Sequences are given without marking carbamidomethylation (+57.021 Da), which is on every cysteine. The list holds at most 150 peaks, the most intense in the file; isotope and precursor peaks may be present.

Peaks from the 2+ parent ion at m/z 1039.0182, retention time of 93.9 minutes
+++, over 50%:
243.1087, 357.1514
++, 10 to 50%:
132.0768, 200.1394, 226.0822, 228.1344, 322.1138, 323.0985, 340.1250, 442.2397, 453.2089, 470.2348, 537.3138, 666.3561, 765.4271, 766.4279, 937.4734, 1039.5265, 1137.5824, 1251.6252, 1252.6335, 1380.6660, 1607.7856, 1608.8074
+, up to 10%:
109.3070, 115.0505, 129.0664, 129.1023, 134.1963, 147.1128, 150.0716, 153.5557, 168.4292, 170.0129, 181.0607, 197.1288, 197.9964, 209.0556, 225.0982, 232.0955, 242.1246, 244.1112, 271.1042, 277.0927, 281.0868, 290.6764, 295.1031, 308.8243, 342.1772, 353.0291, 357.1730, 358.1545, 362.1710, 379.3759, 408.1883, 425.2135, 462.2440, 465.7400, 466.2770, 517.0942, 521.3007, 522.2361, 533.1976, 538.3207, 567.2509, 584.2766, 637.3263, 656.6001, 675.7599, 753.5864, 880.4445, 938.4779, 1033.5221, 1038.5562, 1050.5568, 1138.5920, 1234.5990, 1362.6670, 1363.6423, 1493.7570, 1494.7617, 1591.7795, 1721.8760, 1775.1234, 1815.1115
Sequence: NQNINLENSLGDVEARYK 99%
Modifications: none; Chemical formula: C87H141N27O32; Share of listed intensity explained: 68%; Cleavages seen: 15 of 17; From protein: Keratin, type I cytoskeletal 18 (Krt18, P05784); Protein positions: 308-325; Organism: Mus musculus; Residues the ladder does not order: N1-Q2, R16-Y17
Ions assigned: {"147.1128": "y1", "466.2770": "y3", "537.3138": "y4", "666.3561": "y5", "765.4271": "y6", "880.4445": "y7", "937.4734": "y8", "1050.5568": "y9", "1137.5824": "y10", "1251.6252": "y11", "1380.6660": "y12", "1493.7570": "y13", "243.1087": "b2", "357.1514": "b3", "470.2348": "b4", "584.2766": "b5", "129.1023": "y1-H2O", "1033.5221": "y9-NH3", "1234.5990": "y11-NH3", "1362.6670": "y12-H2O", "1363.6423": "y12-NH3", "225.0982": "b2-H2O", "226.0822": "b2-NH3", "340.1250": "b3-NH3", "453.2089": "b4-NH3", "567.2509": "b5-NH3", "442.2397": "a4", "200.1394": "internal NI-CO", "228.1344": "internal NI", "342.1772": "internal NIN", "244.1112": "b2 13C", "358.1545": "b3 13C", "538.3207": "y4 13C", "766.4279": "y6 13C", "938.4779": "y8 13C", "1138.5920": "y10 13C", "1252.6335": "y11 13C", "1494.7617": "y13 13C"}

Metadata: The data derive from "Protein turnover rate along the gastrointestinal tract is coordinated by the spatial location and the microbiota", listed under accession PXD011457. In terms of species, the sample is from Mus musculus. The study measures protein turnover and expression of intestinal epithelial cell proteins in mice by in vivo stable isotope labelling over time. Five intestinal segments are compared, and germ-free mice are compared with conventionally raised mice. Conditions of this sample: fraction: SAX fraction pH 11. Protein cleavage by trypsin. Fragmented using HCD.